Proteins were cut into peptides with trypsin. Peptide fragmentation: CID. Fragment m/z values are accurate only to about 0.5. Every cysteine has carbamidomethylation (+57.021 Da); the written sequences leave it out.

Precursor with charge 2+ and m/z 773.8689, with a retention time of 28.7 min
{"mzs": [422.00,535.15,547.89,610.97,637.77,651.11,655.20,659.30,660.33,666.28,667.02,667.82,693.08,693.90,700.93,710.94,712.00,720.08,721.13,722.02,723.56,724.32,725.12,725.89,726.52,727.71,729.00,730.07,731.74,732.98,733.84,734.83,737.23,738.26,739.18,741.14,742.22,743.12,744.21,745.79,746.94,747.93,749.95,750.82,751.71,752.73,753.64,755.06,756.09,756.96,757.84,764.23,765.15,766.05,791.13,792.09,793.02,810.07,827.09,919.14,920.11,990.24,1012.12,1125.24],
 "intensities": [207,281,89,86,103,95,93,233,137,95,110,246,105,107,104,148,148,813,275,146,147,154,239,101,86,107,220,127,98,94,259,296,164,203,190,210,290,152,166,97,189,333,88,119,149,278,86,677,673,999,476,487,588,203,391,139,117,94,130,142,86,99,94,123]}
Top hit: VIDNDAQAGQLCSR
Estimated confidence: confident, 99%
Lower-ranked matches: none
Modifications: only the fixed ones; Elemental formula: C61H103N21O24S; Mass error: +1.7 ppm; Matched intensity: 22%; Bonds covered: 8 of 13
Labelled peaks: 422.00: y3 | 535.15: y4 | 720.08: y6 | 791.13: y7 | 919.14: y8 | 990.24: y9 | 667.82: y12^2+ | 724.32: y13^2+ | 827.09: b8 | 610.97: b6-NH3 | 721.13: y6 isotope | 792.09: y7 isotope | 920.11: y8 isotope